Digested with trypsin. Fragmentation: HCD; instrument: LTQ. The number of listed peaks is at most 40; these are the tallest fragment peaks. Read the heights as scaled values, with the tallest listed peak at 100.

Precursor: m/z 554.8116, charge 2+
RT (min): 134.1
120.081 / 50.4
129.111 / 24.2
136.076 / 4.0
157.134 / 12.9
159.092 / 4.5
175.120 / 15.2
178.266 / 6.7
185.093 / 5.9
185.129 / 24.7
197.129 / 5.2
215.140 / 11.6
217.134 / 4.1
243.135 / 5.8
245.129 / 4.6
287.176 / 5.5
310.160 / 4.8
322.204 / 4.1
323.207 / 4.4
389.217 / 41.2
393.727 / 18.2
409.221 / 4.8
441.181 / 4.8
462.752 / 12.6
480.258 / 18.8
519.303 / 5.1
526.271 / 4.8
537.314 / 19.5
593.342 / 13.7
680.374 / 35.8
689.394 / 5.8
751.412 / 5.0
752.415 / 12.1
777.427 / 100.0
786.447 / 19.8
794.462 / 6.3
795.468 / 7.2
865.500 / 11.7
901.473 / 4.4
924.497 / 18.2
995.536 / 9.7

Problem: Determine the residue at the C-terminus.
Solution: Arginine (R).

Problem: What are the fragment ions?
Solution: {"immonium F": 120.08, "immonium Y": 136.08, "a2": 157.13, "y1": 175.12, "internal PS": 185.09, "b2": 185.13, "internal FP-CO": 217.13, "internal FP": 245.13, "y7++": 389.22, "y3": 409.22, "y8++": 462.75, "y4": 480.26, "y5": 593.34, "y6": 680.37, "y7": 777.43, "y8": 924.50, "y9": 995.54}

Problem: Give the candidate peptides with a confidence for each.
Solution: LAFPSLAAYR (prob. 0.99)